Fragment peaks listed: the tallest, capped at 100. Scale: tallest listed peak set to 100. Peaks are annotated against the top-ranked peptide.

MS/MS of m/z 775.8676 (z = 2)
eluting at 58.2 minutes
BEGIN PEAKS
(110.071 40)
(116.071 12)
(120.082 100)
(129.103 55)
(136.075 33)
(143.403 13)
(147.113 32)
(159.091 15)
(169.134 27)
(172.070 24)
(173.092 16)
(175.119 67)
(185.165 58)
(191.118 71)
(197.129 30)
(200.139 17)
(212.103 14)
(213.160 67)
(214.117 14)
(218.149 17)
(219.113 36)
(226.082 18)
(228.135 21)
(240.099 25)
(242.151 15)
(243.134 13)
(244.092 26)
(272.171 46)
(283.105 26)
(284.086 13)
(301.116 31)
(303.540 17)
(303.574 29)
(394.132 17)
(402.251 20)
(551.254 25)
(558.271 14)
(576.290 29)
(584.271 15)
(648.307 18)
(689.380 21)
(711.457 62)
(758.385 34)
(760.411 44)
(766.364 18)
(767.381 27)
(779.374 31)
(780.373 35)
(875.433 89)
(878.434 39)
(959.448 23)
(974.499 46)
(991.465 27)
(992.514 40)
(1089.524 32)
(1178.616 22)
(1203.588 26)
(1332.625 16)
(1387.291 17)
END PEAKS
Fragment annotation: 175.119 y1, 402.251 y3, 576.290 y4, 689.380 y5, 760.411 y6, 875.433 y7, 974.499 y8, 1089.524 y9, 1203.588 y10, 1332.625 y11, 219.113 b2, 191.118 a2, 120.082 immonium F
First choice: AFENDVDALC[Propionamide]NLR
How sure: very high
Elemental formula: C65H103N19O23S
Precursor mass error: +0.7 ppm
Matched intensity: 33%
From protein: Propionyl-CoA carboxylase beta chain, mitochondrial (PCCB, Q2TBR0)
Position in protein: 260-272
Taxon: Bos taurus
Residues the ladder does not order: A1-F2, N11-L12

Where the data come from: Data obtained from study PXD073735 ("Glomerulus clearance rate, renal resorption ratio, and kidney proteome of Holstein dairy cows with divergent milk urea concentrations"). The sample comes from Bos taurus. The sample: strain: German Holstein; material: kidney cortex and medulla; medium: total mixed ration, 15% crude protein. The digestion used trypsin. MS used: Q Exactive HF.